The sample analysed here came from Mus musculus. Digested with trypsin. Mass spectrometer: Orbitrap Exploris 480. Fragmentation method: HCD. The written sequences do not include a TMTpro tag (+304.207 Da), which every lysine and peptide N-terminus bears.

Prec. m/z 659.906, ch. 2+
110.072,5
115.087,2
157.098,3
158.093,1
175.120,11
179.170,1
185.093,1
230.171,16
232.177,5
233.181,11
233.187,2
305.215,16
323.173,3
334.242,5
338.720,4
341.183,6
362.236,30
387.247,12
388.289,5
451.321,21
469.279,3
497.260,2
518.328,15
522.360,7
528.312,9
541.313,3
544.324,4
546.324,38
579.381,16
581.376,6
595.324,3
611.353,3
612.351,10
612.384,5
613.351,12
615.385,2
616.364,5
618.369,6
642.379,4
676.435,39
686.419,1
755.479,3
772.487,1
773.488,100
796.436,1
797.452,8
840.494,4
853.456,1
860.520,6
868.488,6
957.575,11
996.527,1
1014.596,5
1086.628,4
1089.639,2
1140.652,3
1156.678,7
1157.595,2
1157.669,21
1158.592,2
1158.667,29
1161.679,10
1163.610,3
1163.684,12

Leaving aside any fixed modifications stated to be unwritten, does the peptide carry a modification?
Modifications to report: none.

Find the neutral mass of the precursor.
Using (m/z − 1.00728) × 2, the mass is 1317.797 Da.

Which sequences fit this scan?
GPSPPGAK
Estimated confidence: confident

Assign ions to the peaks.
ion	m/z
PS-28 internal	157.098
PS internal	185.093
cleaved tag	305.215
PPGA internal	323.173
a(1)	334.242
y(4)^2+	338.720
b(1)	362.236
y(5)^2+	387.247
y(1)	451.321
a(3)	518.328
y(2)	522.360
b(3)-18	528.312
b(3)	546.324
y(3)	579.381
y(4)	676.435
y(5)	773.488
b(6)	797.452
a(7)	840.494
y(6)	860.520
b(7)	868.488
y(7)	957.575

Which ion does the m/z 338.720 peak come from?
m/z 338.720: y(4)^2+, the last 4 residues (PGAK), charge 2+.

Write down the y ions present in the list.
y1, y2, y3, y4, y5, y6 and y7.